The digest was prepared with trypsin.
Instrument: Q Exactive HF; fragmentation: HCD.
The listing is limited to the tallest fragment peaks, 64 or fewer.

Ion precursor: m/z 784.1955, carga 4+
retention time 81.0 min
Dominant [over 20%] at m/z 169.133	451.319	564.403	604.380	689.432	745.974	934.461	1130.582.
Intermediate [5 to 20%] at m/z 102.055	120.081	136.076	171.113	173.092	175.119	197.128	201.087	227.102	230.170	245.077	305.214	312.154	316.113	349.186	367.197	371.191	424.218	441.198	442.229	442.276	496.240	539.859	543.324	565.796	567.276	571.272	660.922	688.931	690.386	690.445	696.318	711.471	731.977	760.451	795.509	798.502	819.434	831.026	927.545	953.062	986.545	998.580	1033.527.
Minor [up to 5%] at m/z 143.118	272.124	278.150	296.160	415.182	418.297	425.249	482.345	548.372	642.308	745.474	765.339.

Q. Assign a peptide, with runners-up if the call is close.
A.
- (tmtpro)-K(tmtpro)LLDELGIVAEDVPVDEFTPLGR (almost certain)

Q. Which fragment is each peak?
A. 175.119 is y1, 442.276 is y4, 543.324 is y5, 690.386 is y6, 819.434 is y7, 934.461 is y8, 1033.527 is y9, 1130.582 is y10, 565.796 is y10 2+, 482.345 is b3 2+, 539.859 is b4 2+, 604.380 is b5 2+, 660.922 is b6 2+, 689.432 is b7 2+, 745.974 is b8 2+, 795.509 is b9 2+, 831.026 is b10 2+, 953.062 is b12 2+, 425.249 is y4-NH3, 143.118 is int. LG-CO, 169.133 is int. VP-CO, 171.113 is int. LG, 173.092 is int. AE-CO, 197.128 is int. VP, 201.087 is int. AE, 245.077 is int. DE, 312.154 is int. DVP, 316.113 is int. AED, 415.182 is int. DELG, 441.198 is int. EDVP, 102.055 is immonium E, 120.081 is immonium F, 305.214 is whole tag